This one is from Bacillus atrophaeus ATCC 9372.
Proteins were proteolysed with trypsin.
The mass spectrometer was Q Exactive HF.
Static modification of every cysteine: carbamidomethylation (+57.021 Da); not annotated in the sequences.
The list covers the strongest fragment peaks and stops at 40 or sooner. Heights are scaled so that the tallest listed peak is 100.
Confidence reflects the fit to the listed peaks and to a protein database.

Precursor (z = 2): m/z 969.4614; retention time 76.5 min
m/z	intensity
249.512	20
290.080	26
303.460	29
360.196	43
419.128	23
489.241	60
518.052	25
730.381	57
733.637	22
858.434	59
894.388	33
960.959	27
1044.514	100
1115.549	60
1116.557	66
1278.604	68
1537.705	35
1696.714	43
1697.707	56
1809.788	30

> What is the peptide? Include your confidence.
KLCEEYAWQQIEGQR (confidence 99%)

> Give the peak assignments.
int(CE) = 290.080 | y3 = 360.196 | y4 = 489.241 | y6 = 730.381 | y7 = 858.434 | b7 = 894.388 | p-NH3^2 = 960.959 | y8 = 1044.514 | y9 = 1115.549 | y9 M+1 = 1116.557 | y10 = 1278.604 | y13 = 1696.714 | y13 M+1 = 1697.707 | y14 = 1809.788

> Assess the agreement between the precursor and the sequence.
The mass error is -1.0 ppm, as the calculated m/z is 969.4623.

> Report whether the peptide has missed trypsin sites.
1 missed: after K1.